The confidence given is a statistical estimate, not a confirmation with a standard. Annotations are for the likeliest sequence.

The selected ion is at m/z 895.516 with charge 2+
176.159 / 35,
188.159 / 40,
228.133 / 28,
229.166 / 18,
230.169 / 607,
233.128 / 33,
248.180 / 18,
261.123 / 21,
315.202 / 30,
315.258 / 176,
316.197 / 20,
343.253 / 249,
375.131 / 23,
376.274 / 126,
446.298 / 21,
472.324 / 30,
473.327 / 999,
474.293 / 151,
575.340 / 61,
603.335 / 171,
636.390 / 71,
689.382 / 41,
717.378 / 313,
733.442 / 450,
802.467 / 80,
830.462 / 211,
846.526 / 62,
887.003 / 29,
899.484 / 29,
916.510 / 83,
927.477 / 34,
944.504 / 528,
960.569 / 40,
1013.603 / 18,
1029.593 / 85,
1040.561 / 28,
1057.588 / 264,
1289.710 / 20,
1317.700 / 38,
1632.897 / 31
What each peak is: 473.327 is y2 | 230.169 is whole tag | 944.504 is b6 | 733.442 is y4 | 717.378 is b4 | 1057.588 is b7 | 343.253 is b1 | 830.462 is b5 | 315.258 is a1 | 603.335 is b3 | 474.293 is b2 | 376.274 is y1 | 1029.593 is a7 | 916.510 is a6 | 802.467 is a5 | 636.390 is y3 | 846.526 is y5 | 575.340 is a3 | 689.382 is a4 | 960.569 is y6 | 1317.700 is b9 | 927.477 is b6-NH3 | 233.128 is PY-CO internal | 887.003 is precursor-NH3^2+ | 228.133 is NL internal | 1040.561 is b7-NH3 | 375.131 is MEN internal | 261.123 is PY internal | 446.298 is a2 | 1289.710 is a9
Possible peptides: {"(tmt)-IMENLNLPYPK(tmt)": "secure, 99%"}
Elemental formula: C77[13C]8H138N16[15N]2O21S; Matched intensity: 95%; Cleavages seen: 10 of 10; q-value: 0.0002; From protein: Persulfide dioxygenase ETHE1, mitochondrial (CG30022;CG30023, Q86PD3); Residues: 249-259; Taxon: Drosophila melanogaster; Stretches of unproven order: none

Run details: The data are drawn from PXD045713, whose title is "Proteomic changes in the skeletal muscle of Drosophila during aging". The sample was obtained from Drosophila melanogaster. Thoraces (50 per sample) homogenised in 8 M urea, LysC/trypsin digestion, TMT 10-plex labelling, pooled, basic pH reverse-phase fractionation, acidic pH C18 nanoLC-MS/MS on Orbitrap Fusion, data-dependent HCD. Sample conditions: run type: fraction series; strain: w1118; material: thorax (skeletal muscle), male; mixed conditions: age 1 week and 8 weeks; fraction: 5. Digestion: trypsin. Fragment spectra were generated by HCD and measured on Orbitrap Fusion.